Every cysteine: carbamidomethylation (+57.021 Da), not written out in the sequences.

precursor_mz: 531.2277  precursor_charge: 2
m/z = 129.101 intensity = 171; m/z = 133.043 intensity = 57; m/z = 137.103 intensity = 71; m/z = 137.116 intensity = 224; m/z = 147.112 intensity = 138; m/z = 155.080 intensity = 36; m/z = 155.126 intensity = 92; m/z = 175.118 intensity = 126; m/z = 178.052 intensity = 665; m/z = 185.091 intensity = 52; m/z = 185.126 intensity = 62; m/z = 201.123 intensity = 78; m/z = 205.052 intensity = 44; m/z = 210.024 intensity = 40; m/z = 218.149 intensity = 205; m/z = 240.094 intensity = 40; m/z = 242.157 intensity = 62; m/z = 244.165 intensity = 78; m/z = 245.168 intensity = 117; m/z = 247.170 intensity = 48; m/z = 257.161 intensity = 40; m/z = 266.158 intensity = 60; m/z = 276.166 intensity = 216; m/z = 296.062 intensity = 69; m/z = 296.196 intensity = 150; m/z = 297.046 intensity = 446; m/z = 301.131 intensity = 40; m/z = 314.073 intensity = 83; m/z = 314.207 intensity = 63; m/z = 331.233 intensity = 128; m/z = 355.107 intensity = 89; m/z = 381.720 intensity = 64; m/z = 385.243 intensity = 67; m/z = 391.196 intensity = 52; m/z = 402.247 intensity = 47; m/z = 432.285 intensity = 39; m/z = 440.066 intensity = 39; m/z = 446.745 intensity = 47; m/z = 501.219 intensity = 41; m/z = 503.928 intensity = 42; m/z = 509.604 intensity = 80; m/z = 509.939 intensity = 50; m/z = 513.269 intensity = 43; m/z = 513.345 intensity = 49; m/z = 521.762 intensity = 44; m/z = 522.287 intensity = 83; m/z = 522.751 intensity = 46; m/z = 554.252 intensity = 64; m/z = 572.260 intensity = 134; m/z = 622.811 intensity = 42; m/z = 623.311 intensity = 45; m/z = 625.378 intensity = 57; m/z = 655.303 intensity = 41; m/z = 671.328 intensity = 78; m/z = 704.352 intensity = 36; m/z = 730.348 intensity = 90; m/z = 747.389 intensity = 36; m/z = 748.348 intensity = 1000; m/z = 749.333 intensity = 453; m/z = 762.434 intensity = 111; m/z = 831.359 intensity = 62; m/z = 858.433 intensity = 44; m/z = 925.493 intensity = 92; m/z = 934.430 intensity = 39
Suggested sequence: ETCVECQK[Label:13C(6)15N(2)] (0.80)
Neutral mass: 1060.441 Da
Labelled peaks: y1 at 155.13 | y4 at 572.26 | y5 at 671.33 | y6 at 831.36 | y1-H2O at 137.12 | y2-NH3 at 266.16 | y4-H2O at 554.25 | Imm-C(cam) at 133.04

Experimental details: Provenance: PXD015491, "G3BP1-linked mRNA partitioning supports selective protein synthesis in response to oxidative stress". The sample under study is from Homo sapiens. Experimental condition: strain: PC-3; material: cells; extract: streptavidin pull-down of APEX-biotinylated proteins; silac mix: light empty-vector APEX control and heavy APEX-G3BP1. Enzyme: trypsin. The instrument in this experiment was Orbitrap Fusion Lumos; ions were fragmented by HCD.